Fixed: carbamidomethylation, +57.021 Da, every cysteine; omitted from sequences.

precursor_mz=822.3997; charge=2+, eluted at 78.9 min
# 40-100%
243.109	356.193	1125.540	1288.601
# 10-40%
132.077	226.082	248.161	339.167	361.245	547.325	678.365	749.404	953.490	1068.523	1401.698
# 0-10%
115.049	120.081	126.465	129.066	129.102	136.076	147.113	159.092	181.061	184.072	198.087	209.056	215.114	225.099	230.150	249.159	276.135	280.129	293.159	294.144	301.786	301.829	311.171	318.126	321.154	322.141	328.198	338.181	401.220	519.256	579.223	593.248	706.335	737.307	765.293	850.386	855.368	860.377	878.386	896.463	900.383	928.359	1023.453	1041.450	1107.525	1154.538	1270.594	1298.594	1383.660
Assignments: 120.081 = imm F, 129.102 = y1-18, 136.076 = imm Y, 147.113 = y1, 159.092 = imm W, 215.114 = a2, 225.099 = b2-18, 226.082 = b2-17, 230.150 = y2-18, 243.109 = b2, 248.161 = y2, 276.135 = internal GFA, 318.126 = internal MW, 328.198 = a3, 338.181 = b3-18, 339.167 = b3-17, 356.193 = b3, 361.245 = y3, 401.220 = internal WLT, 519.256 = b4, 547.325 = y4, 678.365 = y5, 749.404 = y6, 896.463 = y7, 953.490 = y8, 1068.523 = y9, 1107.525 = y10-18, 1125.540 = y10, 1270.594 = y11-18, 1288.601 = y11, 1401.698 = y12
Likeliest peptide: NQLYGDGFAMWLTK 0.99
Mods: none
Elemental formula: C76H110N18O21S
Error: +2.1 ppm
Share of listed intensity explained: 80%
Source protein: L-type lectin-like domain-containing protein (SMACR_07079, A0A8S8ZP51)
Location: 104-117

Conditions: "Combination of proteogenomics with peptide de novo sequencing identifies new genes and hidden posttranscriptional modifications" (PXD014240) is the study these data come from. Sampled organism(s): Sordaria macrospora. The sample: strain: R19027 (wild type); genotype: wild type; genome: PRJNA391581; material: mycelium; time: 7 days; medium: BMM liquid medium; method: trypsin digestion, pH 8. Proteins were cut into peptides with trypsin.